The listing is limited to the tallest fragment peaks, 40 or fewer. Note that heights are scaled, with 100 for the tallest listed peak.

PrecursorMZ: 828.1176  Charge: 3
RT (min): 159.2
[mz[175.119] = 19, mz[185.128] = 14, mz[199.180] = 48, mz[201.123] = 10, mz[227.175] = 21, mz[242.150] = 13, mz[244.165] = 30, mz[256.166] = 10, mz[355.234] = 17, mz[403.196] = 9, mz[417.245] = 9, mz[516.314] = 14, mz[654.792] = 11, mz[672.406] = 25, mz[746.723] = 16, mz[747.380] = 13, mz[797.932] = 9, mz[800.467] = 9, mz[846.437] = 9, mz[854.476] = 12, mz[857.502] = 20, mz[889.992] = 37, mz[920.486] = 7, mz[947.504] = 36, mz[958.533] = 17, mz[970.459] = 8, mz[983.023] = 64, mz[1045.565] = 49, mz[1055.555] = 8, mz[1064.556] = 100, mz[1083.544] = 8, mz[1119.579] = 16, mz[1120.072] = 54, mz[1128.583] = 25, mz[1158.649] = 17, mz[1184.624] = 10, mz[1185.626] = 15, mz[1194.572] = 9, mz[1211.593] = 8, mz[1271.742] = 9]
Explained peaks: 175.119 [y1+], 417.245 [y3+], 516.314 [y4+], 672.406 [y6+], 800.467 [y7+], 958.533 [y9+], 1045.565 [y10+], 1158.649 [y11+], 1271.742 [y12+], 797.932 [y14++], 854.476 [y15++], 889.992 [y16++], 947.504 [y17++], 983.023 [y18++], 1064.556 [y19++], 1128.583 [y20++], 227.175 [b2+], 355.234 [b3+], 1055.555 [y19-H2O++], 1119.579 [y20-H2O++], 1120.072 [y20-NH3++], 1194.572 [b10-NH3+], 199.180 [a2+], 185.128 [internal-AL], 201.123 [internal-LS], 242.150 [internal-LQ], 256.166 [internal-GVV]
What it could be: {"LLQYADALEH[Carbamidomethyl]LLSTGQGVVLER": 0.65, "LLQYADALE[Carbamidomethyl]HLLSTGQGVVLER": 0.10}
The doubt is over which residue is modified.
Neutral mass: 2481.331 Da

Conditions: Species sampled: Mus musculus. Conditions of this sample: genotype: wild type. For digestion, trypsin was used. These are HCD spectra acquired on Q Exactive Plus.